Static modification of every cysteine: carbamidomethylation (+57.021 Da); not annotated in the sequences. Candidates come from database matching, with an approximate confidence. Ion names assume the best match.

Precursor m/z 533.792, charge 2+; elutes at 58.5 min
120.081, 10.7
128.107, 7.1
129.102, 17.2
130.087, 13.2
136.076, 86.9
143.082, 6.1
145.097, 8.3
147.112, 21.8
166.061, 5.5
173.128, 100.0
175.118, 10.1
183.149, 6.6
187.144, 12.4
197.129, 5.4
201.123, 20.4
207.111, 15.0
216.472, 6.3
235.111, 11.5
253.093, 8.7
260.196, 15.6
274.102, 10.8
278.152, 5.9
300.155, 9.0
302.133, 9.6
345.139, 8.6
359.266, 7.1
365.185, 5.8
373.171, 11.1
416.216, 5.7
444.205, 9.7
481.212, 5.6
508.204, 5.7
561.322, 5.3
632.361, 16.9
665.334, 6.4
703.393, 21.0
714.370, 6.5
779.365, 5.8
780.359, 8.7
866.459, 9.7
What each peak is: 147.112 [y1], 260.196 [y2], 359.266 [y3], 561.322 [y5], 632.361 [y6], 703.393 [y7], 866.459 [y8], 201.123 [b2], 129.102 [y1-H2O], 130.087 [y1-NH3], 173.128 [a2], 143.082 [internal AA], 274.102 [internal ASD], 302.133 [internal SDV], 345.139 [internal AASD], 373.171 [internal ASDV], 136.076 [imm. Y]
Shortlist:
1) SLYAASDVLK, probability 0.99
Modifications: none; Formula: C48H79N11O16; Intensity explained: 68%; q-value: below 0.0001; Taxon: Proteus mirabilis; Measured neutral mass: 1065.569 Da; Order not fixed by the main ion series: S1-L2, S6-D7

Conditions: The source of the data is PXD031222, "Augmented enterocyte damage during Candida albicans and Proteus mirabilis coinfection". The study covers Candida albicans and Proteus mirabilis HI4320. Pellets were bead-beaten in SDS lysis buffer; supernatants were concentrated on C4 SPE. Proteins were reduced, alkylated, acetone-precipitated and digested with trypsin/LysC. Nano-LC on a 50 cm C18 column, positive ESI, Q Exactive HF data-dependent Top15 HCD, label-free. Sample details: strain: HI4320; medium: KBM cell culture medium; treatment: none (unconditioned medium); time: 5 h. Proteins were proteolysed with trypsin. Data were collected on Q Exactive HF.